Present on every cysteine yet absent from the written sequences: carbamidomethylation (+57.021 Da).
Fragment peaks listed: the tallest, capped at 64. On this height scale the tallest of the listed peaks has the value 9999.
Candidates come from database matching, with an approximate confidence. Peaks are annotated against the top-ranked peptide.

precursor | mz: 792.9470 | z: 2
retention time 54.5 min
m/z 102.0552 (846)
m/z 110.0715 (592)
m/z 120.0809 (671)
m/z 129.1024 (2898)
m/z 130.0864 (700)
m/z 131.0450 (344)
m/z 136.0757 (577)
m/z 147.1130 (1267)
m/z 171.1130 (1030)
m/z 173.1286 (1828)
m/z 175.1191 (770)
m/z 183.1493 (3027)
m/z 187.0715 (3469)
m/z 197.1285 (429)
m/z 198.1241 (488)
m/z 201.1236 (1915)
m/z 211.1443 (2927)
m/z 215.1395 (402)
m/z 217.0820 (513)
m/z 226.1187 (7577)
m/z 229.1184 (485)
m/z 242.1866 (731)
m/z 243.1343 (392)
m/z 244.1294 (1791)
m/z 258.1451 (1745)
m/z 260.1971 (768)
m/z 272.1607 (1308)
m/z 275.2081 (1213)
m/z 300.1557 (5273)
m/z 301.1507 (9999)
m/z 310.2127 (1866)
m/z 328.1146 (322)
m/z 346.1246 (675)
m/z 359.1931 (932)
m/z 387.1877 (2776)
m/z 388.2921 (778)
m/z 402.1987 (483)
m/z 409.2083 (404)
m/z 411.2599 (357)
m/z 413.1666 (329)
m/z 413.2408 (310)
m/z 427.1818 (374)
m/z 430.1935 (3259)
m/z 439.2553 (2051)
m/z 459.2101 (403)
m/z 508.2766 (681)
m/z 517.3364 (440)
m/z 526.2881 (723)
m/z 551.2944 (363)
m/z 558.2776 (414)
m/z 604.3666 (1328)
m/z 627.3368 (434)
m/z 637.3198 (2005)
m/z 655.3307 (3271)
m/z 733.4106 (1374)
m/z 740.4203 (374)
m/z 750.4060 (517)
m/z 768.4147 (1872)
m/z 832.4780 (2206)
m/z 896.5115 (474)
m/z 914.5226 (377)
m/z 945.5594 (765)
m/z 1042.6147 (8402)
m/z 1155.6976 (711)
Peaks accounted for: [(301.1507, "b3"), (1042.6147, "y9"), (226.1187, "b2-H2O"), (300.1557, "internal LGE"), (187.0715, "internal GE"), (655.3307, "internal PIVESE"), (430.1935, "b4"), (183.1493, "internal IP-CO"), (211.1443, "internal IP"), (129.1024, "y1-H2O"), (832.4780, "y7"), (439.2553, "internal PIVE"), (201.1236, "internal VE-CO"), (310.2127, "internal PIV"), (244.1294, "b2"), (733.4106, "y6"), (604.3666, "y5"), (147.1130, "y1"), (275.2081, "y2"), (171.1130, "internal LG"), (102.0552, "Imm-E"), (388.2921, "y3"), (945.5594, "y8"), (242.1866, "internal IK"), (526.2881, "internal PIVES"), (1155.6976, "y10"), (130.0864, "y1-NH3"), (346.1246, "internal ESE"), (217.0820, "internal ES"), (229.1184, "internal VE"), (402.1987, "a4"), (517.3364, "y4"), (459.2101, "internal ESEI"), (215.1395, "internal EI-CO"), (243.1343, "internal EI"), (131.0450, "b1"), (328.1146, "internal ESE-H2O"), (413.2408, "internal LGEI")]
Match: [Carbamyl]-SLGEIPIVESEIKK, 0.99
Mods: carbamylation on the N-terminus
Mass error: +1.5 ppm
Explained intensity: 78%
Bond coverage: 13 of 13
Species: Homo sapiens
Measured neutral mass: 1583.879 Da

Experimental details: Material from Homo sapiens was analysed. Sample conditions: clinical group: histologically normal; time: adult; material: monocytes; extract: basic reversed-phase peptide fractionation; method: basic reversed-phase fractionation, LTQ Orbitrap Velos; fraction: 05. The digestion used trypsin. Fragmentation used: HCD.